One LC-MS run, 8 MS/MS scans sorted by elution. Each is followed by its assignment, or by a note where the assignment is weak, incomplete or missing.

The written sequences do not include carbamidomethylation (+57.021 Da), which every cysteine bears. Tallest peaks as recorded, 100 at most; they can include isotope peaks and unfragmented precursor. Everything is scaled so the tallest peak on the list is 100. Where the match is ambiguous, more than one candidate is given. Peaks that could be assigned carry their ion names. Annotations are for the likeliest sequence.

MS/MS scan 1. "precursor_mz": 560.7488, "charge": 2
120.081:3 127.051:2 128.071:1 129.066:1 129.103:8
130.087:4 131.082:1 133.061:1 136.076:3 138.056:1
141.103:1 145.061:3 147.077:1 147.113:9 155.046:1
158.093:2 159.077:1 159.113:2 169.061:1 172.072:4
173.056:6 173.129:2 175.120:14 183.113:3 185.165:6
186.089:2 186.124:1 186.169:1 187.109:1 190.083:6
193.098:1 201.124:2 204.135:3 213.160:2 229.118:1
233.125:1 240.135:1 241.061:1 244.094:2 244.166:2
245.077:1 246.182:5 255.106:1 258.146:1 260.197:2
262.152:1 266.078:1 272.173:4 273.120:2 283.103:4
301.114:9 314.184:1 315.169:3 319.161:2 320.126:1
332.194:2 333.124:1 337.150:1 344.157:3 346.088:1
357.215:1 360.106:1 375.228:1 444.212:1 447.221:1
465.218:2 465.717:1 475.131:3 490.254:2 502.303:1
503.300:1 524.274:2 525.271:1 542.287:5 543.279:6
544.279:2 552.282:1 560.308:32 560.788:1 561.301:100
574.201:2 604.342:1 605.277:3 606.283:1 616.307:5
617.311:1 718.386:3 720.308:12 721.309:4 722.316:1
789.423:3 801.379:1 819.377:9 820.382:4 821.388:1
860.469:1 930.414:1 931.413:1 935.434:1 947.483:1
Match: unassigned

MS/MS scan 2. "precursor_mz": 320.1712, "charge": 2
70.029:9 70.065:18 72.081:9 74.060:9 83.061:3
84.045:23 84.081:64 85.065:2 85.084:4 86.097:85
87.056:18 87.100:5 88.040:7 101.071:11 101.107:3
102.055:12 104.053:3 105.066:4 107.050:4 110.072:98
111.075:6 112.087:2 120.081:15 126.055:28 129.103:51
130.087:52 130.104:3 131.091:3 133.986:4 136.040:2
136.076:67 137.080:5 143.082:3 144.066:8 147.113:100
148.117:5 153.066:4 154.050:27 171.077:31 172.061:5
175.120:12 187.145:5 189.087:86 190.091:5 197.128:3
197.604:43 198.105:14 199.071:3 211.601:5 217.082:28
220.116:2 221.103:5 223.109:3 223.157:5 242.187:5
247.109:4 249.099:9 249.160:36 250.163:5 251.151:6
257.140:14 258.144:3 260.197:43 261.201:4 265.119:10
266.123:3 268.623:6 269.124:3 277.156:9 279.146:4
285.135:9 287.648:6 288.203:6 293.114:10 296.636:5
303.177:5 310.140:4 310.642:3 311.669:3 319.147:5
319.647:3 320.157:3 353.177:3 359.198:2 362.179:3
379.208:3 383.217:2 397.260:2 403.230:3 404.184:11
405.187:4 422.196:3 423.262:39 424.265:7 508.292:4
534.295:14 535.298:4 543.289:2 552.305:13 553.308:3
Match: not identified

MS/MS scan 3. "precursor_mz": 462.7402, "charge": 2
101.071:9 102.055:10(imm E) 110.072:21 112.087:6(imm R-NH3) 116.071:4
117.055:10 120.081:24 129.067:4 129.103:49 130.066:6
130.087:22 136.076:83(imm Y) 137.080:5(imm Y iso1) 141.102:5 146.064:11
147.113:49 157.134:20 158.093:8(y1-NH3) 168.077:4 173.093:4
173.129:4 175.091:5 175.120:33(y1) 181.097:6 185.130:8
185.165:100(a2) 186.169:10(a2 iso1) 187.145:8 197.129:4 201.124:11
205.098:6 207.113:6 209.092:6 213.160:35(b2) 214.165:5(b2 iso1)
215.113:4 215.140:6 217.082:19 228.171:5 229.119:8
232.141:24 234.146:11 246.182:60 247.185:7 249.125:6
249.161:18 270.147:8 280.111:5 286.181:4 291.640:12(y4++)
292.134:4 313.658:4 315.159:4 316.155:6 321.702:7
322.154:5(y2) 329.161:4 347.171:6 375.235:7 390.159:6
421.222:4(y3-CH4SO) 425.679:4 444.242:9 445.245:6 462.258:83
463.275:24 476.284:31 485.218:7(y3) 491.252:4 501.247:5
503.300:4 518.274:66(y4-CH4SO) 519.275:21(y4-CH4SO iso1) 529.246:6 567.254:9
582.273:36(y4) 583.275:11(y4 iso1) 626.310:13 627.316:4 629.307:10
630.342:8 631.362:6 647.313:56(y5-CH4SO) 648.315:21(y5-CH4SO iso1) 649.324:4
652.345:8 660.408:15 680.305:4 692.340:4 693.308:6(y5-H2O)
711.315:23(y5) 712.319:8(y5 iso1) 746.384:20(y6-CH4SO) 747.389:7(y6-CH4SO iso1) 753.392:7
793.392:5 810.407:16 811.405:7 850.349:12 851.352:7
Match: IVEPYM[Oxidation]R picked at isotope +1
Conf.: fair

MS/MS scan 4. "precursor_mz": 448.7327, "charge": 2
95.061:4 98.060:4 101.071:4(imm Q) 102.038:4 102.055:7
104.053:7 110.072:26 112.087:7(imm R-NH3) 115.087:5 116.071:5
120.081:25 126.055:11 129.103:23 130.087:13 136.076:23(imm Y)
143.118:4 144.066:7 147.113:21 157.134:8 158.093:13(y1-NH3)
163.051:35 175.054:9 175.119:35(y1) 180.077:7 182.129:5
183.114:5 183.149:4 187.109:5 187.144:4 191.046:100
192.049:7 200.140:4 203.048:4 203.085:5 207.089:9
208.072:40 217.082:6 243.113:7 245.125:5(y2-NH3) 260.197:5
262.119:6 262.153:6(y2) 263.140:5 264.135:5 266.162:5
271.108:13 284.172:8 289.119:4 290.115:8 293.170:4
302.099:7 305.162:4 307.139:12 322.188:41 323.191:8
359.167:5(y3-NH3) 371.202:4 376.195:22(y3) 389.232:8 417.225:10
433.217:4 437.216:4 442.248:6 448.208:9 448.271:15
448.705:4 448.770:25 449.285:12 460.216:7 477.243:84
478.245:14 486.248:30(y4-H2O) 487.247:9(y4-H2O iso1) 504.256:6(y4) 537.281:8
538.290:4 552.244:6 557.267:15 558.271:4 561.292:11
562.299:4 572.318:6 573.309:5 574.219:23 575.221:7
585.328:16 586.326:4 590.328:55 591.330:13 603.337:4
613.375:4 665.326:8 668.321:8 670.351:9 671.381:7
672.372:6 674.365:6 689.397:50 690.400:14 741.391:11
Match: KYTQNSR
Conf.: good
Modified residues: none
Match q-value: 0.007
Protein: 18S rRNA (guanine-N(7))-methyltransferase (100862796, A0A8R2C757)
Species: Bombyx mori

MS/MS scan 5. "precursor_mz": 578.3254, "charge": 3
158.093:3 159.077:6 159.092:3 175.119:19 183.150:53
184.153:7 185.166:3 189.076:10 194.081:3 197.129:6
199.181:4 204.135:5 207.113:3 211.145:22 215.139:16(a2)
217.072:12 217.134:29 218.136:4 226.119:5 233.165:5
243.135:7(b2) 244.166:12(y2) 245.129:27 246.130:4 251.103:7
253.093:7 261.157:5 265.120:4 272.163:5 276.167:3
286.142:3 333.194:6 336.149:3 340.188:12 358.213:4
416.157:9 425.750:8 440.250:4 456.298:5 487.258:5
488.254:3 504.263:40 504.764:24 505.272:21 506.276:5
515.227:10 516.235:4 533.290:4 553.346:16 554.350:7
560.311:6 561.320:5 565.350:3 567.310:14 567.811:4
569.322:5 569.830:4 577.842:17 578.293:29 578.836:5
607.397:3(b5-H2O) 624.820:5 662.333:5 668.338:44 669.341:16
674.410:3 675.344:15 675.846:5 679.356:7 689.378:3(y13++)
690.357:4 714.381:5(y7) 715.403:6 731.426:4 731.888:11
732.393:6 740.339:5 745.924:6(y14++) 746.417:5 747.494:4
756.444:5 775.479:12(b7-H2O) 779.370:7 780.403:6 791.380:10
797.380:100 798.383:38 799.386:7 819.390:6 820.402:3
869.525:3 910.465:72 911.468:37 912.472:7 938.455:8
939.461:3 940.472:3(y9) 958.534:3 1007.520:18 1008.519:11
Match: ELLIRPAPEGGEVQPK
Conf.: good
Modified residues: none
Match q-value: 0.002
Apparently also in the isolation window: FPIEYTQTR/2 at m/z 577.79, with y1 175.119, b2 245.129, y2 276.167, b3 358.213, b4 487.258, y4 505.272, y5 668.338, y6 797.380, y7 910.465, y8 1007.520

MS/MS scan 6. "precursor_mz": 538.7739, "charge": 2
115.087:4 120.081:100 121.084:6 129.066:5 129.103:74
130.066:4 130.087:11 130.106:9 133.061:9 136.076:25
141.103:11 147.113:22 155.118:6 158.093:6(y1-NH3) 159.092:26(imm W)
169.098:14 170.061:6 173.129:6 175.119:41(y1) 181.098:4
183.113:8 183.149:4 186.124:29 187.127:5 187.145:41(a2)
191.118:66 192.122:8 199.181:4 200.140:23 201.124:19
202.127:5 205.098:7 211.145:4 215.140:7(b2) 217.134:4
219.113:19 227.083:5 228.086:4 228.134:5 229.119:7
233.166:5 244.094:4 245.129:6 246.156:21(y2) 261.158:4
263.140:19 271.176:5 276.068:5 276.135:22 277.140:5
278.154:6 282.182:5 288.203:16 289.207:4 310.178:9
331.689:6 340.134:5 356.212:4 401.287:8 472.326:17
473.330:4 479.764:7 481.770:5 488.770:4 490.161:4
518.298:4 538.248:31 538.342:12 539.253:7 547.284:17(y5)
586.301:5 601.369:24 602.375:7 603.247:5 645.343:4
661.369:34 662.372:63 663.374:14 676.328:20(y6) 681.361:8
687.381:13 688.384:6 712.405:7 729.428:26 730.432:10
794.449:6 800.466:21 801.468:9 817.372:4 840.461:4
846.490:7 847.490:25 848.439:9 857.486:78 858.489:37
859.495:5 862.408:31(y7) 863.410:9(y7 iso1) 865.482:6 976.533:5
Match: TLWESVDAR
Conf.: fair

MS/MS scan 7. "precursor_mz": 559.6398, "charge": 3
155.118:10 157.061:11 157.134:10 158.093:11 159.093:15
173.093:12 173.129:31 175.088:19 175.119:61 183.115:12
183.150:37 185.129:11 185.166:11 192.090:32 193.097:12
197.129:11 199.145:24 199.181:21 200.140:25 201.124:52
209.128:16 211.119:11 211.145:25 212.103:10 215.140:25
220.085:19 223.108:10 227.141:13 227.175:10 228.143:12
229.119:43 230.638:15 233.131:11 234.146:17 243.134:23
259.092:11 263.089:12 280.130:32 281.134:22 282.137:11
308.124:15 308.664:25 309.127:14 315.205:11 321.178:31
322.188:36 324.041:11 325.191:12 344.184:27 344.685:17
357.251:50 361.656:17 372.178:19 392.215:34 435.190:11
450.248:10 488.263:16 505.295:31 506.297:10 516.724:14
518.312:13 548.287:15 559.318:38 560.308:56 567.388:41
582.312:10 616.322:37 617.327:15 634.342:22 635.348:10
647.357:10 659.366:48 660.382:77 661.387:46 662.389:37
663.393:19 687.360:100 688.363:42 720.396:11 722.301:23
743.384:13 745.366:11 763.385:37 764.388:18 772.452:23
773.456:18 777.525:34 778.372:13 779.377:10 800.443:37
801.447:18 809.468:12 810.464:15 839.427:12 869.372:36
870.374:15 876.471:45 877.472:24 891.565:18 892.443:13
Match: not identified
Seems to contain ions of: ARPYQAILEEIASSK/3 at m/z 559.30, with y2 234.146, y3 321.178, y4 392.215, b4 488.263, y5 505.295, b5 616.322, y6 634.342, b6 687.360, y7 763.385, b7 800.443, y8 876.471

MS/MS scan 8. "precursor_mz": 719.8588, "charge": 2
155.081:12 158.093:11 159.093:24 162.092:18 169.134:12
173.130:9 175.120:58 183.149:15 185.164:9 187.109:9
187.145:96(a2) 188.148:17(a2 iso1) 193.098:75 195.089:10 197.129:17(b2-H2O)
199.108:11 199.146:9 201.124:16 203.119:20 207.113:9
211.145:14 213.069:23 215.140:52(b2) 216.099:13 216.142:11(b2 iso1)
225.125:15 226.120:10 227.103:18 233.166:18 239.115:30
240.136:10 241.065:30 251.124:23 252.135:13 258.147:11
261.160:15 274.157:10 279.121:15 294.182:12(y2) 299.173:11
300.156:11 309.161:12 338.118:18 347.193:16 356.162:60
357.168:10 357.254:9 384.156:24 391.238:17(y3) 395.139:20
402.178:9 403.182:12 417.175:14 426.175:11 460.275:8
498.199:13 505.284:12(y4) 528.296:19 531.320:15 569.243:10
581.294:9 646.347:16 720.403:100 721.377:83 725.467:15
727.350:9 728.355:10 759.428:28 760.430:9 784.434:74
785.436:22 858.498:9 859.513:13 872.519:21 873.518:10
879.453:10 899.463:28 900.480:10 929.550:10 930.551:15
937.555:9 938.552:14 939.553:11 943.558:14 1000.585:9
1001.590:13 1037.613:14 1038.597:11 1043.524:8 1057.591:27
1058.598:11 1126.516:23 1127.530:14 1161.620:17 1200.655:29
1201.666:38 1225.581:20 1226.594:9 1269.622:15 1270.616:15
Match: TIVSCMLENPFK
Conf.: speculative

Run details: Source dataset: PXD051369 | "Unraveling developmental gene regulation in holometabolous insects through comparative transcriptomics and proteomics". Sample: Bombyx mori. Developmental time course of the silkworm Bombyx mori covering egg, larval, pupal and adult stages, profiled by paired proteomics and 3' RNA-seq from the same whole-animal samples. Five pooled replicates per timepoint were measured by label-free single-shot proteomics to characterise stage-specific protein dynamics and compare them with transcripts and with Drosophila melanogaster. Conditions of this sample: material: whole animal; time: pupa, day 3 post-pupation; stage: pupa. Digestion: trypsin. The spectra come from Orbitrap Exploris 480, and fragmentation was by HCD.